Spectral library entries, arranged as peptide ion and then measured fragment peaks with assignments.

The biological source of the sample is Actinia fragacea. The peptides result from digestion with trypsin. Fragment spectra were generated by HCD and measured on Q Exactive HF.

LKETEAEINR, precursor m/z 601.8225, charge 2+
1089.549:2.7 y9,
961.457:75.8 y8,
943.446:12.8 y8-H2O,
834.443:2.2,
832.415:37.5 y7,
817.405:5.3,
814.407:1.7 y7-H2O,
731.368:13.1 y6,
592.816:2.7 p-H2O++,
584.313:2.1 y5-H2O,
545.280:20.7 y9++,
536.770:3.4 y9-NH3++,
536.276:3.3 y9-H2O++,
531.289:4.9 y4,
516.229:2.5,
488.235:2.3 internal KETE,
466.253:3.1,
417.727:2.3,
402.246:6.3 y3,
387.188:2.4,
371.229:10.8 b3,
360.141:1.7 internal ETE,
353.219:2.6 b3-H2O,
342.130:2.3 internal ETE-H2O,
289.162:2.7 y2,
286.140:7.4,
272.135:2.8 y2-NH3,
268.130:1.7,
258.146:2.0 internal KE,
242.187:15.7 b2,
240.134:5.0 internal KE-H2O,
225.160:3.6 b2-NH3,
213.088:2.1,
201.087:3.1 internal EA,
197.165:2.5,
195.113:3.0,
175.119:6.6 y1,
173.092:1.8 internal EA-CO,
129.103:100.0,
106.826:3.1
Chance of being right: 99%

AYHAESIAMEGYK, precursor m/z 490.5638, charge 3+
881.341:30.0,
754.352:21.6 b7-H2O,
721.311:18.1,
698.318:100.0 y6,
659.279:70.1 b6,
641.267:60.2 b6-H2O,
627.281:74.2 y5,
572.245:36.7 b5,
496.240:70.9 y4,
478.230:32.7 y4-H2O,
472.275:21.4,
461.160:21.2,
443.204:32.3 b4,
372.687:21.2,
372.167:59.2 b3,
367.198:71.8 y3,
318.112:19.7 internal MEG,
310.176:25.3 y2,
301.130:52.5 internal YH,
260.106:19.7,
248.161:29.0,
215.139:17.8,
209.103:19.9 internal HA,
207.113:36.0 a2,
205.097:17.4,
203.085:20.2 internal AM,
188.071:56.7,
175.090:28.8 internal AM-CO,
173.129:19.0,
159.092:73.2,
147.113:74.0 y1,
143.118:19.2,
136.076:78.5 imm. Y,
130.087:29.2 y1-NH3,
129.103:64.3 y1-H2O,
127.087:30.4,
120.081:27.2,
117.103:41.1,
110.072:80.8 imm. H,
104.053:33.4 imm. M
Chance of being right: 99%